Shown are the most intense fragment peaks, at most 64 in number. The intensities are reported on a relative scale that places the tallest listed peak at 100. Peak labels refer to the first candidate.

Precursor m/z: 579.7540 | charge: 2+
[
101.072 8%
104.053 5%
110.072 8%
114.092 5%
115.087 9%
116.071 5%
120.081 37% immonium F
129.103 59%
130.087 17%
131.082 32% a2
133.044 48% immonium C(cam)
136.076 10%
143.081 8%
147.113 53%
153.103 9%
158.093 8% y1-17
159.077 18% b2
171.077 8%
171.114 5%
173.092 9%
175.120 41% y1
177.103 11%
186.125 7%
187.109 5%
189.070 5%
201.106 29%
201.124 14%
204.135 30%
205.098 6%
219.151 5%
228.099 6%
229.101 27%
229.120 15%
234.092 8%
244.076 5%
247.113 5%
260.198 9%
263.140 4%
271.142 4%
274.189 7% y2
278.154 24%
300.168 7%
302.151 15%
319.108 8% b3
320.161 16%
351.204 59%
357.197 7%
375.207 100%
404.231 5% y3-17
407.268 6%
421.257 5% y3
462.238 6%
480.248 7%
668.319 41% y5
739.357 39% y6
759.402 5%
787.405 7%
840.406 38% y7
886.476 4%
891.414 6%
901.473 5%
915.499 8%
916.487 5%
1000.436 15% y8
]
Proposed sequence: SAC[Carbamidomethyl]TASC[Carbamidomethyl]FVR, 99%
PTMs: carbamidomethylation on C3 and carbamidomethylation on C7
Mass error: -2.0 ppm
Intensity explained: 33%
Backbone bonds with an ion: 7 of 9
Protein match: U3 small nucleolar RNA-associated protein 6 N-terminal domain-containing protein (NCU05894, Q7S514)
Taxon: Neurospora crassa
Measured neutral mass: 1157.493 Da
Order taken from the database: S1-A2, S6-C7

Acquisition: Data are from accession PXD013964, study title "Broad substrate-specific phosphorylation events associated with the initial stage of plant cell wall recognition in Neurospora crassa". The sample originates from Neurospora crassa. Sample conditions: strain: FGSC 2489; genotype: wild type; medium: Vogel's salts, pre-grown on 2% sucrose; treatment: cellobiose; dose: 0.5%; time: 2 minute. The protease here was trypsin. Data acquired on Q Exactive.